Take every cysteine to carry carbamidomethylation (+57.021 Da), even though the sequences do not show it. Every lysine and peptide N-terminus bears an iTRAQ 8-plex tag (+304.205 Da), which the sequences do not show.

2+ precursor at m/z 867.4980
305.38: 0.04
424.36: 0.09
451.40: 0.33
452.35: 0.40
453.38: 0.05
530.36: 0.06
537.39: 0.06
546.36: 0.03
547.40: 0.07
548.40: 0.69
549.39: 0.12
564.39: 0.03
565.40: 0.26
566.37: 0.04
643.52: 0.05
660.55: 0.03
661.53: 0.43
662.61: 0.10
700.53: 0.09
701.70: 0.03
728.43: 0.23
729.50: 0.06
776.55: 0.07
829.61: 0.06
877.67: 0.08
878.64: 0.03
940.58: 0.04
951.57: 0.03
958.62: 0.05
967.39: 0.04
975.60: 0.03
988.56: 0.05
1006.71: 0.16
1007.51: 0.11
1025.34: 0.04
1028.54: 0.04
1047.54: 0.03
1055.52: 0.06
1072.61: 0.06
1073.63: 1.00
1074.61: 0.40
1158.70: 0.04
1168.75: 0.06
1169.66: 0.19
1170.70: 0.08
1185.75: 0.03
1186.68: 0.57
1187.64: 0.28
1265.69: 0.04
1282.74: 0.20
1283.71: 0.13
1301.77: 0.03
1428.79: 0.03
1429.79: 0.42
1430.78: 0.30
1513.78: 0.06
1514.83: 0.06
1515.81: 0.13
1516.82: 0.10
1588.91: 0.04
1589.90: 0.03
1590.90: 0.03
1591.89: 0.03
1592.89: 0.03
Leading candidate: FLYETDIPK
Est. probability: 0.99
Could also be: -
PTMs: only the fixed ones | Molecular formula: C68[13C]14H128N16[15N]2O22 | Monoisotopic mass: 1732.9861 Da | Mass error: -2.7 ppm | Measured neutral mass: 1732.981 Da | Residues the ladder does not order: none
Matched peaks: 424.36: a1, 451.40: y1, 452.35: b1, 453.38: b1 M+1, 530.36: y2-H2O, 537.39: a2, 547.40: b2-H2O, 548.40: y2, 549.39: y2 M+1, 565.40: b2, 566.37: b2 M+1, 643.52: y3-H2O, 661.53: y3, 662.61: y3 M+1, 700.53: a3, 728.43: b3, 729.50: b3 M+1, 776.55: y4, 829.61: a4, 877.67: y5, 878.64: y5 M+1, 940.58: b5-H2O, 958.62: b5, 988.56: y6-H2O, 1006.71: y6, 1055.52: b6-H2O, 1073.63: b6, 1074.61: b6 M+1, 1158.70: a7, 1168.75: b7-H2O, 1169.66: y7, 1170.70: y7 M+1, 1186.68: b7, 1187.64: b7 M+1, 1282.74: y8

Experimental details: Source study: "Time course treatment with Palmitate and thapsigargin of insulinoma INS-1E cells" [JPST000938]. Organism of origin: Rattus rattus. Experimental condition: material: INS-1E insulinoma cells; strain: INS-1E. The digesting enzyme was trypsin. Acquired on LTQ Orbitrap Velos with CID. Fragment masses are of low resolution, good to about 0.5 m/z.